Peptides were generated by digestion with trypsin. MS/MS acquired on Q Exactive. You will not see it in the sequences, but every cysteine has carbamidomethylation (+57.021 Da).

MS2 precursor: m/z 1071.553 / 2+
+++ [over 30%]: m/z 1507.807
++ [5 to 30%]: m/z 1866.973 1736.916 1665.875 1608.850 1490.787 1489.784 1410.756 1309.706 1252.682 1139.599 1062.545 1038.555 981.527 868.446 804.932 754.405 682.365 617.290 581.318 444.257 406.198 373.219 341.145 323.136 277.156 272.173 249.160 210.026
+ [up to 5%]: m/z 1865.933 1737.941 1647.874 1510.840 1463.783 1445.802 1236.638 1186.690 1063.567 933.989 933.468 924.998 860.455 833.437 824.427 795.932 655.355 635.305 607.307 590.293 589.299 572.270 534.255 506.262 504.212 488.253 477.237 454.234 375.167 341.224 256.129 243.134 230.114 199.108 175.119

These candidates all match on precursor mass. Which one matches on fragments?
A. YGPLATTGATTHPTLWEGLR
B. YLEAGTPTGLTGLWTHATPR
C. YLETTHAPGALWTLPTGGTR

Best fit: B

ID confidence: 99%
Identified fragments: 175.12 (y1); 272.17 (y2); 373.22 (y3); 444.26 (y4); 581.32 (y5); 682.37 (y6); 868.45 (y7); 981.53 (y8); 1038.56 (y9); 1139.60 (y10); 1252.68 (y11); 1309.71 (y12); 655.36 (y12^2); 1410.76 (y13); 1507.81 (y14); 754.41 (y14^2); 1608.85 (y15); 804.93 (y15^2); 1665.88 (y16); 833.44 (y16^2); 1736.92 (y17); 1865.93 (y18); 277.16 (b2); 406.20 (b3); 477.24 (b4); 534.26 (b5); 635.31 (b6); 1489.78 (y14-H2O); 1490.79 (y14-NH3); 795.93 (y15-H2O^2); 1647.87 (y16-H2O); 824.43 (y16-H2O^2); 860.46 (y17-NH3^2); 617.29 (b6-H2O); 249.16 (a2); 506.26 (a5); 607.31 (a6); 1062.55 (parent-H2O^2); 199.11 (internal TP); 230.11 (internal AGT); 243.13 (internal LE); 256.13 (internal GTP)